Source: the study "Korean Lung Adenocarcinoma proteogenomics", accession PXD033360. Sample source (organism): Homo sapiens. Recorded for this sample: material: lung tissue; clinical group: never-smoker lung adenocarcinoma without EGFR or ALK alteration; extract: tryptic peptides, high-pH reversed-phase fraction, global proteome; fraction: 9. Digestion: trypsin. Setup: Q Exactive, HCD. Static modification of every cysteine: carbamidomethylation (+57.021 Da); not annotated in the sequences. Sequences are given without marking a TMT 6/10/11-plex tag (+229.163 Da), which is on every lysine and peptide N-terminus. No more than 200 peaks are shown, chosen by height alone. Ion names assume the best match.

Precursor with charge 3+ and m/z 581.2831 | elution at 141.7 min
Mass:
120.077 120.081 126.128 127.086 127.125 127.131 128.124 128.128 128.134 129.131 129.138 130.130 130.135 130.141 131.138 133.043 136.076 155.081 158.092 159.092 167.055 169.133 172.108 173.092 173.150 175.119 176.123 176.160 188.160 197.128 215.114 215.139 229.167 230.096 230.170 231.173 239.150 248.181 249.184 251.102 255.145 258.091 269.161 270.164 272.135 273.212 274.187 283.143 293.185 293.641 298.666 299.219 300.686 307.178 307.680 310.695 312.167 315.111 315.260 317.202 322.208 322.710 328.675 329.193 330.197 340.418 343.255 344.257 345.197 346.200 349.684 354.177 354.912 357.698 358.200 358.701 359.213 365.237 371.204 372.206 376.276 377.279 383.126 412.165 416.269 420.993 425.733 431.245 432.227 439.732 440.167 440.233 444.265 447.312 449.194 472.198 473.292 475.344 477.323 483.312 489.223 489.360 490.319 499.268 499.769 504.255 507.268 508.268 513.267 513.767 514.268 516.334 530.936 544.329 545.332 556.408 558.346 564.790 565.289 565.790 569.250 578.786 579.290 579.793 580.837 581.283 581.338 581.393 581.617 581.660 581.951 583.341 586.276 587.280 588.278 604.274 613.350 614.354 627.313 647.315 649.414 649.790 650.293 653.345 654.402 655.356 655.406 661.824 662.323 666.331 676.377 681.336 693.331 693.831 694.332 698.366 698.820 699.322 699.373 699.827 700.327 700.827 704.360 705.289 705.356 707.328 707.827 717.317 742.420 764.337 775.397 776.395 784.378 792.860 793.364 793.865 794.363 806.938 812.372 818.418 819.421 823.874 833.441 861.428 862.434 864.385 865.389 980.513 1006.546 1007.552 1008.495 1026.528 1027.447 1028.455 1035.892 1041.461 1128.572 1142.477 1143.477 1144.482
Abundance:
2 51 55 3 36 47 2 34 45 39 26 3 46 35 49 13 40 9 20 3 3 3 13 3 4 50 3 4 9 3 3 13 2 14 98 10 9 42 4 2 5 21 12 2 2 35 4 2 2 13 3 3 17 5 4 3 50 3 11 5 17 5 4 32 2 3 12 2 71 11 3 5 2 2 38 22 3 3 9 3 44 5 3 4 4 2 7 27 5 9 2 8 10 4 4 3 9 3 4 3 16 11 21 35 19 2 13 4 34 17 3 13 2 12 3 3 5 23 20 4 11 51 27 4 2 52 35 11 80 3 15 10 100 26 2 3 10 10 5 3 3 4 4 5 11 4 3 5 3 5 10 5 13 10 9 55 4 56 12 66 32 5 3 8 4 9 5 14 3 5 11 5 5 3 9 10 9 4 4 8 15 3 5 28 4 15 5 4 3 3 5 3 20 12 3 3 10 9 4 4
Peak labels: y1 175.119 | y3 329.193 | y4 489.223 | y5 586.276 | y5(2+) 293.641 | y6 717.317 | y7 864.385 | y8 1027.447 | y9 1142.477 | y10(2+) 649.790 | y11(2+) 699.322 | b1 345.197 | b2 444.265 | b3(2+) 300.686 | b4(2+) 358.200 | b5(2+) 439.732 | b6(2+) 513.267 | b7(2+) 578.786 | b8(2+) 627.313 | b9(2+) 707.328 | y1-NH3 158.092 | y2-NH3 215.114 | y3-NH3 312.167 | y4-NH3 472.198 | y5-NH3 569.250 | b3-NH3 583.341 | b4-NH3 698.366 | b4-NH3(2+) 349.684 | b5-NH3 861.428 | b6-NH3 1008.495 | b9-NH3(2+) 698.820 | a1 317.202 | a2 416.269 | p(3+) 581.283 | int(PG-CO) 127.086 | int(PG) 155.081 | int(PC-CO) 230.096 | int(PC) 258.091 | int(RD) 272.135 | int(CPG) 315.111 | int(VRD) 371.204 | int(PCPG) 412.165 | imm F 120.081 | imm C(cam) 133.043 | imm Y 136.076 | tag ion 230.170 | reporter ion 126.128 | reporter ion 127.125 | reporter ion 127.131 | reporter ion 128.124 | reporter ion 128.128 | reporter ion 128.134 | reporter ion 129.131 | reporter ion 129.138 | reporter ion 130.130 | reporter ion 130.135 | reporter ion 130.141 | reporter ion 131.138 | y1+i 176.123 | tag ion+i 231.173 | y3+i 330.197 | b1+i 346.200 | b4(2+)+i 358.701 | int(VRD)+i 372.206 | b5(2+)+i 440.233 | b6(2+)+i 513.767 | b6(2+)+2i 514.268 | b7(2+)+i 579.290 | b7(2+)+2i 579.793 | p(3+)+i 581.617 | p(3+)+2i 581.951 | y5+i 587.280 | y5+2i 588.278 | y10(2+)+i 650.293 | b4-NH3+i 699.373 | y11(2+)+i 699.827 | y11(2+)+2i 700.327 | y11(2+)+3i 700.827 | b9(2+)+i 707.827 | b5-NH3+i 862.434 | y7+i 865.389 | y8+i 1028.455 | y9+i 1143.477 | y9+2i 1144.482
Ranked matches:
#1 DVRDYFMPCPGR (confidence 99%)
Formula: C73[13C]4H117N20[15N]O21S2 | Precursor mass error: -0.2 ppm | Backbone bonds with an ion: 10 of 11 | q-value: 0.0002 | Source protein: Hemopexin (HPX, P02790) | Organism: Homo sapiens | Precursor neutral mass: 1740.827 Da